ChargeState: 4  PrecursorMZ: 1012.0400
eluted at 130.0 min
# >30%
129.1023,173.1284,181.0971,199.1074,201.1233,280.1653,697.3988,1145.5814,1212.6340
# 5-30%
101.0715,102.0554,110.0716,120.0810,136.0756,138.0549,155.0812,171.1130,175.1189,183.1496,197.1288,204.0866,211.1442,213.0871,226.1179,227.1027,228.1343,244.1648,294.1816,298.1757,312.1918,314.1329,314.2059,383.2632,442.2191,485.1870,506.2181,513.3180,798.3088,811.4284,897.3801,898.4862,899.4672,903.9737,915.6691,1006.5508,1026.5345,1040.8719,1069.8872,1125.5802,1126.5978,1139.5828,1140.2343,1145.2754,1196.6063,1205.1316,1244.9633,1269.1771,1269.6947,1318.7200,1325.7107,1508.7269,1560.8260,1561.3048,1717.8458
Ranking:
  TVLPTVPESPEEEVKASQLSVQQNKLSVQSNPSPQLR at M+1 (moderate, 80%)
Identified fragments:
175.1189  y1
513.3180  y4
697.3988  y6
811.4284  y7
898.4862  y8
1026.5345  y9
1125.5802  y10
1212.6340  y11
1325.7107  y12
1205.1316  y22 2+
1269.1771  y23 2+
1318.7200  y24 2+
1560.8260  y28 2+
1040.8719  y28 3+
1069.8872  y29 3+
1145.2754  y31 3+
201.1233  b2
314.2059  b3
903.9737  y16-NH3 2+
173.1284  a2
171.1130  internal PT-CO
181.0971  internal PT-H2O
183.1496  internal LP-CO
197.1288  internal VP
199.1074  internal PT
211.1442  internal LP
226.1179  internal PQ
227.1027  internal PE
228.1343  internal VQ
280.1653  internal PTV-H2O
294.1816  internal LPT-H2O
298.1757  internal PTV
312.1918  internal LPT
314.1329  internal PES
485.1870  internal PEEE
101.0715  imm Q
102.0554  imm E

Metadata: The biological source of the sample is Homo sapiens. Sample details: material: peripheral blood mononuclear cells; treatment: inflammatory stimulation; extract: nuclear proteins; method: Q Exactive LC-MS/MS. Digest: trypsin. MS/MS fragmentation: HCD.